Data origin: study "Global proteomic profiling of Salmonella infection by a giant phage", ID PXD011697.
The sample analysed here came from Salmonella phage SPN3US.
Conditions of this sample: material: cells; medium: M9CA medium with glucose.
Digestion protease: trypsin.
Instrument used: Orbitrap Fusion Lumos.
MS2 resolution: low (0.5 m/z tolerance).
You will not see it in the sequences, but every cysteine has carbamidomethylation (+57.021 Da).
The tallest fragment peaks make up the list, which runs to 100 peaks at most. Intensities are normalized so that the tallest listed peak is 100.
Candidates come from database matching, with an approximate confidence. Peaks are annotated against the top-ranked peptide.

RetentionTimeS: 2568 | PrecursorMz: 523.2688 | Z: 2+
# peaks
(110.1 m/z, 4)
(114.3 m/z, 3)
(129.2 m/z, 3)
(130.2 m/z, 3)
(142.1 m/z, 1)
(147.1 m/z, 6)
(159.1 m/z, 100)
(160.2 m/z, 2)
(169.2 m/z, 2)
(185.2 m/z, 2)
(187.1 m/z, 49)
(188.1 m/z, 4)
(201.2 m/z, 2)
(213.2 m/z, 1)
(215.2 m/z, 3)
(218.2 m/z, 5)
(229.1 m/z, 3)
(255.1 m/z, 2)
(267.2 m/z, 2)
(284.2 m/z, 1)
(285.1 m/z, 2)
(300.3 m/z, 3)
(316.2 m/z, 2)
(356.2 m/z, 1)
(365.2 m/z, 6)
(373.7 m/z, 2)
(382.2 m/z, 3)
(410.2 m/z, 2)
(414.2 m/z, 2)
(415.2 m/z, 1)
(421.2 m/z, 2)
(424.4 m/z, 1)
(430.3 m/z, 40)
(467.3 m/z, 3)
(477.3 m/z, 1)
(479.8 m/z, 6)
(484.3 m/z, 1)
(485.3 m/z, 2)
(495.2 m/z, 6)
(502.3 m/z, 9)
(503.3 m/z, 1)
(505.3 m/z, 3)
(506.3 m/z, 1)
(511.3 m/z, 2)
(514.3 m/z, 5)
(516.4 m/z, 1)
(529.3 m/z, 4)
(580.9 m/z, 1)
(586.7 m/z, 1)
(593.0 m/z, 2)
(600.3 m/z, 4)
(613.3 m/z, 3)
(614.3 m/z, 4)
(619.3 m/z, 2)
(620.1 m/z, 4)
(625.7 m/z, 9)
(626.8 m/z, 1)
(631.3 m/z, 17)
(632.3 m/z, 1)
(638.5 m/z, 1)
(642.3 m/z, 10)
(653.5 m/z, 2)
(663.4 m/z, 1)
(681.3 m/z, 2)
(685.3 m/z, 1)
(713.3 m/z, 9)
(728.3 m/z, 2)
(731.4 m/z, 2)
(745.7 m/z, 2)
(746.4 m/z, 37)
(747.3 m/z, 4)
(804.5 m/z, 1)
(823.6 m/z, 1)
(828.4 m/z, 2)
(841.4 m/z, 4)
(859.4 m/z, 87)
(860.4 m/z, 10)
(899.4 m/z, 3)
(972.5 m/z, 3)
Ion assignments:
- 159.1: a2
- 859.4: y7
- 187.1: b2
- 430.3: y7++
- 746.4: y6
- 631.3: y5
- 860.4: y7 isotope
- 502.3: y4
- 365.2: y3
- 479.8: y8++
- 147.1: y1
- 218.2: y2
- 514.3: p-H2O++
- 110.1: Imm-H
- 614.3: y5-NH3
- 747.3: y6 isotope
- 841.4: y7-H2O
- 300.3: b3
- 613.3: y5-H2O
- 899.4: b8
- 485.3: y4-NH3
- 201.2: y2-NH3
- 681.3: b6
- 632.3: y5 isotope
- 503.3: y4 isotope
Candidate peptides: {"SVLDEHFAK": "99%"}
Modified residues: none; Chemical formula: C47H72N12O15; Neutral mass: 1044.523 Da; Stretches of unproven order: none